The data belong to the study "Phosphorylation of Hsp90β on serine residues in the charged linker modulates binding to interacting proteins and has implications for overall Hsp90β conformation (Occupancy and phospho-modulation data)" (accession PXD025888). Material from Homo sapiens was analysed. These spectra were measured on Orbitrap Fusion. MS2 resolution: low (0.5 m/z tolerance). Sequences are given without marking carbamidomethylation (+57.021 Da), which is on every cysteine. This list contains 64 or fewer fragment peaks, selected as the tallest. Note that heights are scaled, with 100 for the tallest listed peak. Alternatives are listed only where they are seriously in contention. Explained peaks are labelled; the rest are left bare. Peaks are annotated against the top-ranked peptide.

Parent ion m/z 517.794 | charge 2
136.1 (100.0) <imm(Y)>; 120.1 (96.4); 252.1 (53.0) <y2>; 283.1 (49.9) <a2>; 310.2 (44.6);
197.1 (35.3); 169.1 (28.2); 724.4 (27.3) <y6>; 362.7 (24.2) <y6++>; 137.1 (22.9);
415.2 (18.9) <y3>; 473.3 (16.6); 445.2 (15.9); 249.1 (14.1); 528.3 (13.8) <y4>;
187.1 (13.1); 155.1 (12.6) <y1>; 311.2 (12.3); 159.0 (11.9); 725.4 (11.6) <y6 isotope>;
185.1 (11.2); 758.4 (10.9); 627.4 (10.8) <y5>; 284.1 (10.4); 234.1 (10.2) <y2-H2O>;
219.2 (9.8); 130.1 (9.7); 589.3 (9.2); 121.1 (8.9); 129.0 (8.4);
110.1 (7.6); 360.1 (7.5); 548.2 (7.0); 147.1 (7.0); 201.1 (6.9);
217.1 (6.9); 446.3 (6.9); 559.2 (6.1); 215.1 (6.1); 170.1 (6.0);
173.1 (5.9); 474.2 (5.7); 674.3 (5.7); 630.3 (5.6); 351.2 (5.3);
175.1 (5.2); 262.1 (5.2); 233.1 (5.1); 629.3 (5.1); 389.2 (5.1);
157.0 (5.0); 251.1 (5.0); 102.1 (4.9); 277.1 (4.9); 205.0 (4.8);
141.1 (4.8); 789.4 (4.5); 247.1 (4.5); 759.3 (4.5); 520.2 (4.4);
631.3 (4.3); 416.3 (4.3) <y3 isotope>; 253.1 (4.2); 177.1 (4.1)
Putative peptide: FYPVLYPK[Label:13C(6)15N(2)]
Estimated probability: 0.99
Modified residues: a heavy SILAC label on K8
Elemental formula: C48[13C]6H75N7[15N]2O11
Explained intensity: 37%
Bonds covered: 6 of 7
Protein: Rap1 GTPase-activating protein 1 (RAP1GAP, P47736)
Species: Homo sapiens